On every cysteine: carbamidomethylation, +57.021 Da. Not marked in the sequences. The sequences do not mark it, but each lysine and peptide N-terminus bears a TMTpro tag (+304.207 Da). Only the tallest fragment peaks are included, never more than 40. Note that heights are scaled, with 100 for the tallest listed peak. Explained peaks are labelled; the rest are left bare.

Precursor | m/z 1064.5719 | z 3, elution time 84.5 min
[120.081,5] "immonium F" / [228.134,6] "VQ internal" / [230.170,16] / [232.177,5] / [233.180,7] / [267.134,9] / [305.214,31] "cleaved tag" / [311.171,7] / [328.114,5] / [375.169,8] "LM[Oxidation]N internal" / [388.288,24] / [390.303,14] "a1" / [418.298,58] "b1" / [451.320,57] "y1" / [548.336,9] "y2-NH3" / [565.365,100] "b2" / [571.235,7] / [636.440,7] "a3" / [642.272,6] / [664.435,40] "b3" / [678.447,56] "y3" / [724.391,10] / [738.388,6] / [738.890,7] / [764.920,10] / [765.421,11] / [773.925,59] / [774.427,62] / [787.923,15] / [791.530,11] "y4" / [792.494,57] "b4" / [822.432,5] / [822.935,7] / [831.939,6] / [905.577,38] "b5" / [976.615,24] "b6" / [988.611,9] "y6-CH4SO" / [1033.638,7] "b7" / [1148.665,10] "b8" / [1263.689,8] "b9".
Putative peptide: LFVQLAGDDM[Oxidation]EVSATELM[Oxidation]NILNK
Match probability: 0.90
Modified residues: oxidation on M10 and oxidation on M18
Calculated monoisotopic mass: 3190.6751 Da
Precursor error: +5.9 ppm
Share of listed intensity explained: 66%
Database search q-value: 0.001
Observed mass: 3190.694 Da
Order taken from the database: M10-N19, L21-N22

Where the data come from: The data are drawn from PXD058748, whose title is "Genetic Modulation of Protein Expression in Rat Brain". Sample origin: Rattus norvegicus. Recorded for this sample: material: whole brain. Enzyme: trypsin. The fragmentation method was HCD, and the measurements were made on Orbitrap Fusion.